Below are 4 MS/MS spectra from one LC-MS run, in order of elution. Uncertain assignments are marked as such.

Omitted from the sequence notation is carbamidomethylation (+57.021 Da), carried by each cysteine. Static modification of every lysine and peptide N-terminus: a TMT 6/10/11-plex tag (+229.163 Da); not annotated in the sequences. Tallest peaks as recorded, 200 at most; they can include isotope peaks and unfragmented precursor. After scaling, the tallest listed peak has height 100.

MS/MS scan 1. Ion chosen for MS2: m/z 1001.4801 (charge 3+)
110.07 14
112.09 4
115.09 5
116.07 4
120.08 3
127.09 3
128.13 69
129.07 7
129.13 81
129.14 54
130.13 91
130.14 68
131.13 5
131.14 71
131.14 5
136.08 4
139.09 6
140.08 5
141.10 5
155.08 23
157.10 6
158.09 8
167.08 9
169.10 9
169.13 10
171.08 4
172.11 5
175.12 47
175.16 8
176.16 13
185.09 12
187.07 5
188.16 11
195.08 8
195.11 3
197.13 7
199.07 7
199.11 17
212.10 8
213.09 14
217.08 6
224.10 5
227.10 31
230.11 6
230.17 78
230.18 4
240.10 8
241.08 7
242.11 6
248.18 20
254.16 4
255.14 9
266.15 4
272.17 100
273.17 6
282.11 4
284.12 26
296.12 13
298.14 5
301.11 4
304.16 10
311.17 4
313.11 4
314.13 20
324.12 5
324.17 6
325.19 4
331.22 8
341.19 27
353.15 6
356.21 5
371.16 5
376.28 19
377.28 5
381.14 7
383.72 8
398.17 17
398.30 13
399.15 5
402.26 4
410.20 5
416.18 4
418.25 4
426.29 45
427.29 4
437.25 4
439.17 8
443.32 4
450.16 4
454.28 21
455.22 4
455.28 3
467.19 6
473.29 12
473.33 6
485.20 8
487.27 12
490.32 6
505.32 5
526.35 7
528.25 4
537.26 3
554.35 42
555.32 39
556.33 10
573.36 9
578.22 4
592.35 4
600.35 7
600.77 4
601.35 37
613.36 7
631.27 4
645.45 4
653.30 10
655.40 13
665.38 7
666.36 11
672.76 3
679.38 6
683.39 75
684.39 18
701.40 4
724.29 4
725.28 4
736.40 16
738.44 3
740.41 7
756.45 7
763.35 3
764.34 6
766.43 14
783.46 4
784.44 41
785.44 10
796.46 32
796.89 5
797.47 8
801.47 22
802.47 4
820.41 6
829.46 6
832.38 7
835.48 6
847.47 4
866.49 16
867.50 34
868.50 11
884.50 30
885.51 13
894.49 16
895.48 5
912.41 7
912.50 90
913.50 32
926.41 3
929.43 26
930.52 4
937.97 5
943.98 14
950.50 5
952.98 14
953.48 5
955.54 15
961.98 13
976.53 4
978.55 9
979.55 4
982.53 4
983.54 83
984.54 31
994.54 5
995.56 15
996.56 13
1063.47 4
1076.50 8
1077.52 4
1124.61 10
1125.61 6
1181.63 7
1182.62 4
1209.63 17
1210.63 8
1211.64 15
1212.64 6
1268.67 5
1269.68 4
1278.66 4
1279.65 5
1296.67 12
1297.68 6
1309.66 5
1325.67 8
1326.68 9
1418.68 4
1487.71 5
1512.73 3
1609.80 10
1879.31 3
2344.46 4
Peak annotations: 112.09 (Imm-R-17), 127.09 (internal-PG-28), 128.13 (tag reporter), 129.13 (tag reporter), 129.14 (tag reporter), 130.13 (tag reporter), 130.14 (tag reporter), 131.13 (tag reporter), 131.14 (tag reporter), 131.14 (tag reporter), 141.10 (internal-AP-28), 155.08 (internal-PG), 157.10 (internal-SP-28), 158.09 (y1-17), 167.08 (internal-SP-18), 169.10 (internal-AP), 175.12 (y1), 185.09 (internal-SP), 187.07 (internal-GE), 199.07 (internal-ES-18), 199.11 (internal-PE-28), 212.10 (internal-TQ-18), 217.08 (internal-ES), 224.10 (internal-SPG-18), 227.10 (internal-PE), 230.11 (internal-TQ), 230.17 (tag ion), 242.11 (internal-SPG), 254.16 (y2-18), 255.14 (y2-17), 272.17 (y2), 273.17 (y2 13C), 284.12 (internal-PGE), 296.12 (internal-PES-18), 298.14 (internal-APE), 301.11 (internal-GEN), 314.13 (internal-PES), 341.19 (y3-98), 371.16 (internal-ESPG), 398.17 (internal-PGEN), 398.30 (a2), 416.18 (internal-SEQA), 426.29 (b2), 427.29 (b2 13C), 439.17 (y3), 454.28 (y4-98), 455.28 (y4-98 13C), 485.20 (internal-PGENS), 526.35 (a3), 554.35 (b3), 555.32 (y5-98), 556.33 (y5-98 13C), 653.30 (y5), 655.40 (a4), 665.38 (b4-18), 666.36 (b4-17), 683.39 (b4), 684.39 (b4 13C), 756.45 (a5), 763.35 (y6-18), 764.34 (y6-17), 766.43 (b5-18), 784.44 (b5), 785.44 (b5 13C), 796.46 (y7-98), 797.47 (y7-98 13C), 867.50 (y8-98), 884.50 (a6), 885.51 (a6 13C), 894.49 (b6-18), 895.48 (b6-17), 912.50 (b6), 913.50 (b6 13C), 955.54 (a7), 983.54 (b7), 984.54 (b7 13C), 995.56 (y9-98), 996.56 (y9-98 13C), 1124.61 (y10-98), 1125.61 (y10-98 13C), 1181.63 (a9), 1209.63 (b9), 1210.63 (b9 13C), 1211.64 (y11-98), 1212.64 (y11-98 13C), 1268.67 (a10), 1269.68 (a10 13C), 1278.66 (b10-18), 1279.65 (b10-18 13C), 1296.67 (b10), 1297.68 (b10 13C), 1325.67 (y12-98), 1326.68 (y12-98 13C)
Proposed sequence: PVQETQAPESPGENSEQALQTLS(ph)PR
Confidence in the match: 0.99
Mass error: -1.6 ppm
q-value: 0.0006
Organism: Homo sapiens

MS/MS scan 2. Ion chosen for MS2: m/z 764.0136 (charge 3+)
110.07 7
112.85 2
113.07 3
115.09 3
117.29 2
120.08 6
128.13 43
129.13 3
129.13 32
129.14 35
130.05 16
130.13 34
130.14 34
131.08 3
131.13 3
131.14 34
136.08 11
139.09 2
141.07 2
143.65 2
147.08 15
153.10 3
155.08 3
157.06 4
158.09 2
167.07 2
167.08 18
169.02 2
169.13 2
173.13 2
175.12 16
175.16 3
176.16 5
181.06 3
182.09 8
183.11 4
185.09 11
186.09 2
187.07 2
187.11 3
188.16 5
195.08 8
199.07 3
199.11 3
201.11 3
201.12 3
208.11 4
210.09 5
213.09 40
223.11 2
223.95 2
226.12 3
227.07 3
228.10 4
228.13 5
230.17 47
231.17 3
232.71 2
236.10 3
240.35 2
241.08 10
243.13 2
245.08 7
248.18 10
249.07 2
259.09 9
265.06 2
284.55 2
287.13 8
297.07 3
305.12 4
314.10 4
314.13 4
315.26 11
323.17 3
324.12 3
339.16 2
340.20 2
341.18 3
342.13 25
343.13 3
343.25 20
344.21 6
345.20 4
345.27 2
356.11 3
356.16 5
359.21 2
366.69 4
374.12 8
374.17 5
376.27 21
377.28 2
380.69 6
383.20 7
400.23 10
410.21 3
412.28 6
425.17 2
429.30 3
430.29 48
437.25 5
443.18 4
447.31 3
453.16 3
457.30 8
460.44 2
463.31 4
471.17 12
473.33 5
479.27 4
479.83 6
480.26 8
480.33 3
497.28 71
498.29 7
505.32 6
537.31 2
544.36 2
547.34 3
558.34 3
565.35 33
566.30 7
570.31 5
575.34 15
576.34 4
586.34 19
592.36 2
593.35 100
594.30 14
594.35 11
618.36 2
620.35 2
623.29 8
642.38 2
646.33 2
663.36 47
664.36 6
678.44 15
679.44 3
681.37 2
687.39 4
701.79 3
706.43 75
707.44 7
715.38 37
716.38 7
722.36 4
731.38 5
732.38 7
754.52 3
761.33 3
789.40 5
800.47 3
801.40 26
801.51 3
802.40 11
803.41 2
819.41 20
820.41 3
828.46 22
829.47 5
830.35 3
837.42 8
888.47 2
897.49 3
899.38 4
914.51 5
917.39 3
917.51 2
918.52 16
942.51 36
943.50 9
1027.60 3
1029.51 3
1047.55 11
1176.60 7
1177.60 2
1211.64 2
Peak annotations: 128.13 (tag reporter), 129.13 (tag reporter), 129.13 (tag reporter), 129.14 (tag reporter), 130.13 (tag reporter), 130.14 (tag reporter), 131.13 (tag reporter), 131.14 (tag reporter), 136.08 (Imm-Y), 158.09 (y1-17), 175.12 (y1), 185.09 (internal-PD-28), 187.11 (internal-VS), 213.09 (internal-PD), 226.12 (internal-PQ), 227.07 (internal-DE-18), 230.17 (tag ion), 231.17 (tag ion 13C), 241.08 (internal-EE-18), 245.08 (internal-DE), 259.09 (internal-EE), 265.06 (internal-S(ph)P), 315.26 (a1), 323.17 (internal-PPQ), 324.12 (internal-PDE-18), 342.13 (internal-PDE), 343.13 (internal-PDE 13C), 343.25 (b1), 356.11 (internal-DEE-18), 374.12 (internal-DEE), 383.20 (y3-17), 400.23 (y3), 412.28 (b2-18), 430.29 (b2), 471.17 (internal-PDEE), 479.27 (y4-18), 480.26 (y4-17), 497.28 (y4), 498.29 (y4 13C), 565.35 (a3), 566.30 (y5-98), 575.34 (b3-18), 576.34 (b3-18 13C), 593.35 (b3), 594.35 (b3 13C), 663.36 (y6-98), 664.36 (y6-98 13C), 678.44 (a4), 679.44 (a4 13C), 706.43 (b4), 707.44 (b4 13C), 761.33 (y6), 830.35 (y7-98), 917.39 (y8-98), 918.52 (b6), 1047.55 (b7), 1176.60 (b8), 1177.60 (b8 13C)
Proposed sequence: ISYIPDEEVSS(ph)PS(ph)PPQR
Confidence in the match: 0.80
Not ruled out: ISYIPDEEVS(ph)SPS(ph)PPQR [0.15]
Organism: Homo sapiens

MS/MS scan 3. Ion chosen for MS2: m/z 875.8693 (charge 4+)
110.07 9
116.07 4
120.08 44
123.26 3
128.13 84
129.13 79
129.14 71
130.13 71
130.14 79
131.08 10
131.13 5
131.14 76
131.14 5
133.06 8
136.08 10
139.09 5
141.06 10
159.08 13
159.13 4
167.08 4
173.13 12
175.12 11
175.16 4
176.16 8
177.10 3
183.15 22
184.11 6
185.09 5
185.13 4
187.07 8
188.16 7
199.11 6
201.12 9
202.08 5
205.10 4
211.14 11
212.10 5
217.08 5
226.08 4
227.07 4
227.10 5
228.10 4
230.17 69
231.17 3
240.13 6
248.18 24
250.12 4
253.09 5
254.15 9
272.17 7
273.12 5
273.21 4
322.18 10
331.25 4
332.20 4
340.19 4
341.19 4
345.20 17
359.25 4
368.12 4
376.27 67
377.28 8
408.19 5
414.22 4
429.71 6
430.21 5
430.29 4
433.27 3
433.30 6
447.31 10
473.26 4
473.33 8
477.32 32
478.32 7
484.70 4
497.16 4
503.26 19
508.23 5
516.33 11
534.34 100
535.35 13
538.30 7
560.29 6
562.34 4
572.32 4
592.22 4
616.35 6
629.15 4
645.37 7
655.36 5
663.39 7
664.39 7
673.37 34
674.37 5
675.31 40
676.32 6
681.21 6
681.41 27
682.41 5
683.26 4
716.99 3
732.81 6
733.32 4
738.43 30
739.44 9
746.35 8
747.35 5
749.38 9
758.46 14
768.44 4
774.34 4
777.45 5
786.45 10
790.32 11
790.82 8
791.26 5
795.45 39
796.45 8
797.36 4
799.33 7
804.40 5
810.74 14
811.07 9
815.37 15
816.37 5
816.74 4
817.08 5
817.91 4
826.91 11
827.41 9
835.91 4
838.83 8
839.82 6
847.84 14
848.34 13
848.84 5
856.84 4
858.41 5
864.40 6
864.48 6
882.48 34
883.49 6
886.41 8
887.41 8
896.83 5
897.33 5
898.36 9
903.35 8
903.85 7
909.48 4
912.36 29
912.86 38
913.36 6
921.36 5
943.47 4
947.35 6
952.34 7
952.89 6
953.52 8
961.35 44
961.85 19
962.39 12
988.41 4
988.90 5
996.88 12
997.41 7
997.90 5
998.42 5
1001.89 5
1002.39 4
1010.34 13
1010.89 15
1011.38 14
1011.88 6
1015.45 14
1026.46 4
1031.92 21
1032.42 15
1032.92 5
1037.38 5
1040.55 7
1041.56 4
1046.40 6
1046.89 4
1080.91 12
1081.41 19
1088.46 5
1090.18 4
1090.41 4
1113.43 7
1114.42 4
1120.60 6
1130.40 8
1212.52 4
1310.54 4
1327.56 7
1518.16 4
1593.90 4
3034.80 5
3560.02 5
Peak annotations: 110.07 (Imm-H), 120.08 (Imm-F), 128.13 (tag reporter), 129.13 (tag reporter), 129.14 (tag reporter), 130.13 (tag reporter), 130.14 (tag reporter), 131.08 (internal-AS-28), 131.13 (tag reporter), 131.14 (tag reporter), 131.14 (tag reporter), 141.06 (internal-AS-18), 159.08 (internal-AS), 173.13 (internal-SL-28), 177.10 (internal-GF-28), 185.13 (internal-LA), 187.07 (internal-DA), 201.12 (internal-SL), 202.08 (internal-SGG), 205.10 (internal-GF), 230.17 (tag ion), 231.17 (tag ion 13C), 253.09 (internal-DH), 273.12 (internal-ASGG), 332.20 (y4-18^2), 345.20 (b1), 359.25 (y1-17), 368.12 (internal-DHD), 376.27 (y1), 377.28 (y1 13C), 414.22 (b2-18), 477.32 (y2), 478.32 (y2 13C), 497.16 (internal-HDDE), 516.33 (y3-18), 534.34 (y3), 535.35 (y3 13C), 560.29 (b3), 675.31 (b4), 676.32 (b4 13C), 681.41 (y4), 682.41 (y4 13C), 738.43 (y5), 739.44 (y5 13C), 746.35 (b5), 747.35 (b5 13C), 777.45 (y6-18), 795.45 (y6), 796.45 (y6 13C), 815.37 (b6-98), 816.37 (b6-98 13C), 864.48 (y7-18), 882.48 (y7), 883.49 (y7 13C), 886.41 (b7-98), 887.41 (b7-98 13C), 896.83 (b14-98^2), 897.33 (b14-98^2 13C), 953.52 (y8), 961.35 (b15-98^2), 961.85 (b15-98^2 13C), 1010.34 (b15^2), 1010.89 (b16-98^2), 1011.38 (b16-98^2 13C), 1011.88 (b16-98^2 13C2), 1015.45 (b8-98), 1040.55 (y9), 1041.56 (y9 13C), 1046.40 (b17-98^2), 1046.89 (b17-98^2 13C), 1113.43 (b8), 1114.42 (b8 13C), 1130.40 (b18-17^2)
Proposed sequence: DSQDAS(ph)AEQS(ph)DHDDEVASLASASGGFGTK
Confidence in the match: 0.90
Mass error: -6.5 ppm
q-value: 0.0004
Organism: Homo sapiens

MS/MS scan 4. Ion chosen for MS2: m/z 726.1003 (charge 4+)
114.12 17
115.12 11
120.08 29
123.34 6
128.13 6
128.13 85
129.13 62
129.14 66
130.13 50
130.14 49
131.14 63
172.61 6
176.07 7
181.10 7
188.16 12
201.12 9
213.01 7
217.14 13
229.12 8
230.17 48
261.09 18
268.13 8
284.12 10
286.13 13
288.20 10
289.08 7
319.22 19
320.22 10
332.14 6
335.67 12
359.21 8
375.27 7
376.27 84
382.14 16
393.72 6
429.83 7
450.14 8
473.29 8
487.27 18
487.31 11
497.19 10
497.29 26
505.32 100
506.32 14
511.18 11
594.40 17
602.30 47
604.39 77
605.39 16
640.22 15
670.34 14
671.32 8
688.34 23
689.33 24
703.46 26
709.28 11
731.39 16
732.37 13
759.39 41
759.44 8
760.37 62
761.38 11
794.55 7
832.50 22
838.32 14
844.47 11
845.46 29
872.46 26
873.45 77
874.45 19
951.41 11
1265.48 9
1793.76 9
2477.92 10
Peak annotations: 128.13 (tag reporter), 128.13 (tag reporter), 129.13 (tag reporter), 129.14 (tag reporter), 130.13 (tag reporter), 130.14 (tag reporter), 131.14 (tag reporter), 230.17 (tag ion), 359.21 (b1), 376.27 (y1), 487.27 (b2), 487.31 (y2-18), 505.32 (y2), 506.32 (y2 13C), 604.39 (y3), 605.39 (y3 13C), 670.34 (b4-18), 671.32 (b4-17), 688.34 (b4), 703.46 (y4), 731.39 (a5), 759.39 (b5), 832.50 (y5), 844.47 (a6), 872.46 (b6)
Proposed sequence: EQNSALPTS(ph)SQDEELMEVVEK
Confidence in the match: 0.35
Not ruled out: EQNSALPTSS(ph)QDEELMEVVEK [0.35]; EQNSALPT(ph)SSQDEELMEVVEK [0.30]
Organism: Homo sapiens

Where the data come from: Species: Homo sapiens. The sample: strain: KKU-213; material: biliary tract cancer cells; extract: IMAC phosphopeptide enrichment. Protease used: trypsin. The mass spectrometer used for acquisition was Q Exactive.